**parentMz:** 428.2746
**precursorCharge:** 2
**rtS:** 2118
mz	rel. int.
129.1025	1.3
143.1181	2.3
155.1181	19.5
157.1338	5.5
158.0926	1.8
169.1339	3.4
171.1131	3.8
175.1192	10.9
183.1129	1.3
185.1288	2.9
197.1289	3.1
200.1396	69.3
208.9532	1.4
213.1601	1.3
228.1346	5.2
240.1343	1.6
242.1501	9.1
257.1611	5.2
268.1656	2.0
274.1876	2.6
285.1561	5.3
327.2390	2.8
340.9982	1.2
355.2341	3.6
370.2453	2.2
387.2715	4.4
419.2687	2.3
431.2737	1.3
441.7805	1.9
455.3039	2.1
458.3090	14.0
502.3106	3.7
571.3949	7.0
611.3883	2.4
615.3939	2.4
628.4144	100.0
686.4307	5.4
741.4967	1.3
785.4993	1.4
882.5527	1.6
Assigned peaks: 175.1192 = y1, 274.1876 = y2, 387.2715 = y3, 458.3090 = y4, 571.3949 = y5, 628.4144 = y6, 741.4967 = y7, 228.1346 = b2, 285.1561 = b3, 158.0926 = y1-NH3, 370.2453 = y3-NH3, 611.3883 = y6-NH3, 200.1396 = a2, 257.1611 = a3, 419.2687 = parent-H2O^2, 143.1181 = int(IG-CO), 157.1338 = int(LA-CO), 171.1131 = int(IG), 185.1288 = int(LA), 213.1601 = int(IV), 242.1501 = int(GLA), 355.2341 = int(IGLA)
Candidate peptides:
- [Carbamidomethyl]-GIGLAIVR 85%
- something else 15%
Mods: carbamidomethylation on the N-terminus; Elemental formula: C38H70N12O10; Precursor error: +1.0 ppm; Matched intensity: 82%; Bond coverage: 7 of 7; Protein match: Carbonyl reductase [NADPH] 1 (CBR1, P16152); Position in protein: 16-23; Precursor neutral mass: 854.535 Da

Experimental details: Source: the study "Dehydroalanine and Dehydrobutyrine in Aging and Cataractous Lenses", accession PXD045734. Organism(s): Homo sapiens. Recorded for this sample: material: lens fiber cells; extract: urea-insoluble fraction. Protease used: trypsin. Spectra were acquired by HCD fragmentation; the instrument was Q Exactive.